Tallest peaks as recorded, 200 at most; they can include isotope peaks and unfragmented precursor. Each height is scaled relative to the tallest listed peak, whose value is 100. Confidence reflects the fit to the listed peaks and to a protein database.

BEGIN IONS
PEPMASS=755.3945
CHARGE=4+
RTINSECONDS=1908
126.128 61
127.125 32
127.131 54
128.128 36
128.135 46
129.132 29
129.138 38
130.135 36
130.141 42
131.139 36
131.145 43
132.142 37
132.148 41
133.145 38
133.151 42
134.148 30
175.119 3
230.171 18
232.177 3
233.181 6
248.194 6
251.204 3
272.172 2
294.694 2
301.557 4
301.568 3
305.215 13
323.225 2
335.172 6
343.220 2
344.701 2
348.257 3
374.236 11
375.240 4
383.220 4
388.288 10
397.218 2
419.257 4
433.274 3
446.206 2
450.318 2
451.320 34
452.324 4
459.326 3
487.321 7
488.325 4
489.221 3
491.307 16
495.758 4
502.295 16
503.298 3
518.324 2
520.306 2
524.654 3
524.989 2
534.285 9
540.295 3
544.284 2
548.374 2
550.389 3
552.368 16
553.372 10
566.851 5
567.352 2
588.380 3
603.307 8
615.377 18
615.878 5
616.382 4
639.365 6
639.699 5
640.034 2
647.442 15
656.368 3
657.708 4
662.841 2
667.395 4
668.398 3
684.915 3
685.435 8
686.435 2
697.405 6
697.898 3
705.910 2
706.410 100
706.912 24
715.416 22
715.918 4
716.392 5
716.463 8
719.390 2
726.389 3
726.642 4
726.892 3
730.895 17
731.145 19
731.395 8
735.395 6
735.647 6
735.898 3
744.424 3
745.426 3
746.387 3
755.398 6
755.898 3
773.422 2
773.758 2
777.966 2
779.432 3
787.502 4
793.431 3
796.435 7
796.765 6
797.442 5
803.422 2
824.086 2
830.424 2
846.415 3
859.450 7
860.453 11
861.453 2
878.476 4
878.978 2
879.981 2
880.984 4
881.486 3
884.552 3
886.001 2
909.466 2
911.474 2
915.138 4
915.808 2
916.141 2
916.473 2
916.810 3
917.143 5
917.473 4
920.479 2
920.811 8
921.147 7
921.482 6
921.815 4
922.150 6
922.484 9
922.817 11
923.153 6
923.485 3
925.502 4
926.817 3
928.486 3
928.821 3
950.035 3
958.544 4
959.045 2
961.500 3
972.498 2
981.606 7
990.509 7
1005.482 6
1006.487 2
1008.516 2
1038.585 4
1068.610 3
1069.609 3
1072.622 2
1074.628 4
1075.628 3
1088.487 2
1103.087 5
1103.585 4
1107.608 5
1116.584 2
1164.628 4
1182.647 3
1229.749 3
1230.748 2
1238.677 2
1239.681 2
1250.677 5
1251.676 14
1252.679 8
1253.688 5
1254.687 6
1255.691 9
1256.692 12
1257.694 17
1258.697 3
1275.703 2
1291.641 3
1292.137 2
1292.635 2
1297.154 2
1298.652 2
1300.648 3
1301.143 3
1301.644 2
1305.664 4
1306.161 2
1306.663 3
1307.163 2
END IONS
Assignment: (tmtpro)-NDS(ph)LSSDQSESVRPPPPRPHK(tmtpro)
Chance of being right: 85%
Modifications: a TMTpro tag on the N-terminus, phosphorylation on S3 and a TMTpro tag on K21 | Elemental formula: C113[13C]14H207N34[15N]4O44P | Calculated monoisotopic mass: 3017.5217 Da | Error: +9.0 ppm | Cleavages seen: 12 of 20 | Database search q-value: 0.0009 | Precursor neutral mass: 3017.549 Da
Fragment annotation:
451.320 y1
588.380 y2
294.694 y2 2+
685.435 y3
343.220 y3 2+
518.324 y6 2+
566.851 y7 2+
1229.749 y8
615.377 y8 2+
524.654 y11 3+
958.544 y14 2+
639.365 y14 3+
1103.087 y17 2+
773.422 y18 3+
1300.648 y20 2+
419.257 b1
534.285 b2
684.915 y9-NH3 2+
777.966 y11-NH3 2+
886.001 y13-NH3 2+
950.035 y14-NH3 2+
1291.641 y20-H2O 2+
603.307 b3-H3PO4
716.392 b4-H3PO4
803.422 b5-H3PO4
1005.482 b7-H3PO4
846.415 b13-H3PO4 2+
730.895 precursor-H3PO4 4+
305.215 whole tag
126.128 reporter ion
127.125 reporter ion
127.131 reporter ion
128.128 reporter ion
128.135 reporter ion
129.132 reporter ion
129.138 reporter ion
130.135 reporter ion
130.141 reporter ion
131.139 reporter ion
131.145 reporter ion
132.142 reporter ion
132.148 reporter ion
133.145 reporter ion
133.151 reporter ion
134.148 reporter ion
452.324 y1 13C
524.989 y11 3+ 13C
567.352 y7 2+ 13C
615.878 y8 2+ 13C
616.382 y8 2+ 13C2
639.699 y14 3+ 13C
640.034 y14 3+ 13C2
686.435 y3 13C
731.145 precursor-H3PO4 4+ 13C
731.395 precursor-H3PO4 4+ 13C2
773.758 y18 3+ 13C
959.045 y14 2+ 13C
1006.487 b7-H3PO4 13C
1103.585 y17 2+ 13C
1230.748 y8 13C
1292.137 y20-H2O 2+ 13C
1292.635 y20-H2O 2+ 13C2
1301.143 y20 2+ 13C
1301.644 y20 2+ 13C2

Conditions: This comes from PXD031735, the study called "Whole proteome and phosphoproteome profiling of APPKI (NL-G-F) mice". Species sampled: Mus musculus. The sample: material: brain. The sample was digested using trypsin. How were the spectra acquired? On Q Exactive HF, using HCD.